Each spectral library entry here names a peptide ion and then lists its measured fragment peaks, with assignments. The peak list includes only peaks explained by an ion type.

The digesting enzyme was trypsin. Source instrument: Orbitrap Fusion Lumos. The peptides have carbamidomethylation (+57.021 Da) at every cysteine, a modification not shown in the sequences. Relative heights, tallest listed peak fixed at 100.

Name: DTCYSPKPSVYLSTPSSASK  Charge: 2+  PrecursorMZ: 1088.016
129.1019	47	y1-H2O
130.0861	6	y1-NH3
133.0427	31	imm C(cam)
136.0754	20	imm Y
147.1125	10	y1
157.0968	9	int SP-CO
167.0809	8	int SP-H2O
185.0914	15	int SP
216.1332	6	y2-H2O
217.0818	7	b2
226.1544	76	int PK
234.1444	25	y2
254.1131	12	int PSS-H2O
266.1503	11	int PSV-H2O
272.1232	7	int PSS
284.1587	11	int PSV
296.1051	8	int CY-CO
305.1811	15	y3
313.1862	17	int SPK
324.1003	9	int CY
343.1600	10	int PSSA
359.1007	37	b3-H2O
377.1104	27	b3
392.2126	22	y4
393.1196	7	int CYS-H2O
411.1314	11	int CYS
430.1900	5	int PSSAS
447.2229	13	int PSVY
479.2441	10	y5
509.3072	10	int PKPSV
540.1755	5	b4
558.2866	13	y6-H2O
560.3061	11	int PSVYL
576.2972	100	y6
609.1940	7	b5-H2O
627.2081	8	b5
672.3677	13	int PKPSVY
677.3467	19	y7
764.3763	29	y8
877.4598	16	y9
1040.5265	18	y10
1135.5015	14	b10
1139.5844	5	y11
1298.5625	8	b11
1305.6534	6	y13-H2O
1323.6740	52	y13
1548.8250	18	y15
1635.8528	6	y16
2175.0208	20	parent
Certainty: very strong

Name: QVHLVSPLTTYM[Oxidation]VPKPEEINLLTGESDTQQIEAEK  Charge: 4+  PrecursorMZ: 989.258
129.1017	18	y1-H2O
136.0748	26	imm Y
147.1116	30	y1
200.1391	19	a2
226.1548	15	int PK
276.1538	23	y2
347.1916	44	y3
348.1612	15	b3-NH3
356.1438	15	int PEE
365.1920	58	b3
460.2701	16	b4-H2O
461.2506	21	b4-NH3
476.2343	39	y4
478.2781	49	b4
560.3214	19	b5-NH3
577.3416	51	b5
581.2933	32	int PKPEE
583.2725	26	int PEEIN
589.3201	36	y5
646.3637	37	b6-H2O
664.3762	29	b6
696.3613	43	int PEEINL
717.3826	16	y6
946.4792	37	y8
1058.5913	15	b10-H2O
1061.5082	38	y9
1076.5908	18	b10
1090.0887	17	b19++
1147.1113	22	b20++
1148.5492	65	y10
1334.6155	51	y12
1435.6609	100	y13
1468.7504	16	b13-NH3
1485.7795	25	b13
2066.0669	53	b18
2275.1675	71	b20-H2O
Certainty: very strong

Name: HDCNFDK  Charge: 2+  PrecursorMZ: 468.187
110.0711	100	imm H
120.0805	36	imm F
129.1018	84	y1-H2O
130.0859	46	y1-NH3
133.0427	51	imm C(cam)
147.1125	57	y1
253.0923	38	b2
262.1398	44	y2
390.1096	5	int DCN
499.1725	6	a4
527.1660	38	b4
537.1745	6	int DCNF
683.2822	16	y5
789.2634	13	b6
798.3090	32	y6
Certainty: very strong

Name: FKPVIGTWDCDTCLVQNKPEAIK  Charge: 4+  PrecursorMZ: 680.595
120.0807	16	imm F
129.1021	100	y1-H2O
130.0863	12	y1-NH3
133.0430	14	imm C(cam)
147.1127	17	y1
159.0914	68	imm W
169.1334	34	int PV-CO
197.1282	37	int PV
227.1021	5	int PE
243.1449	5	int NK
246.1269	8	int CL-CO
260.1961	7	y2
262.0855	7	int TC
274.1223	7	int CL
276.0642	14	int DC
276.1703	16	b2
298.1397	20	int PEA
302.1133	7	int WD
310.2123	15	int PVI
331.2332	11	y3
355.1965	4	int KPE
359.1011	8	int CDT-H2O
367.2343	7	int PVIG
375.1686	5	int TCL
377.1121	13	int CDT
391.0909	5	int DCD
411.2242	12	int PEAI
455.2633	7	b4-NH3
468.2807	6	int PVIGT
492.1376	5	int DCDT
539.3166	7	y5-H2O
557.3280	58	y5
650.3505	6	y11++
651.3082	6	b11-H2O++
685.4236	13	y6
743.4479	5	b7
782.4378	6	y7-NH3
799.4649	22	y7
909.5075	5	y8-H2O
910.5018	28	y8-NH3
927.5240	24	y8
1026.5956	26	y9
1139.6725	10	y10
1400.7629	11	y12
1515.7758	5	y13
1675.8062	7	y14
1790.8304	10	y15
Certainty: very strong

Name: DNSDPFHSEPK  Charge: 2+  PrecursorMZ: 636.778
110.0710	8	imm H
129.1020	7	y1-H2O
147.1124	7	y1
202.0817	11	a2
212.0660	10	b2-H2O
213.0501	10	b2-NH3
225.0989	2	int HS
226.1546	8	y2-H2O
230.0765	34	b2
244.1649	47	y2
299.0977	7	b3-H2O
300.0797	5	b3-NH3
317.1084	6	b3
336.1291	2	int HSE-H2O
354.1413	7	int HSE
355.1961	7	y3-H2O
373.2054	2	y3
382.1862	7	int PFH
414.1203	4	b4-H2O
415.1089	4	b4-NH3
432.1344	5	b4
460.2390	14	y4
469.2176	7	int PFHS
570.2616	6	y10-H2O++
597.2986	14	y5
598.2591	27	int PFHSE
627.7763	3	parent-H2O++
676.2537	2	b6
744.3663	9	y6
796.2835	2	b7-NH3
813.3146	5	b7
841.4176	100	y7
882.3359	3	b8-H2O
900.3425	5	b8
956.4435	15	y8
1001.3940	4	a9
1011.3744	8	b9-H2O
1029.3910	9	b9
1043.4741	23	y9
Certainty: very strong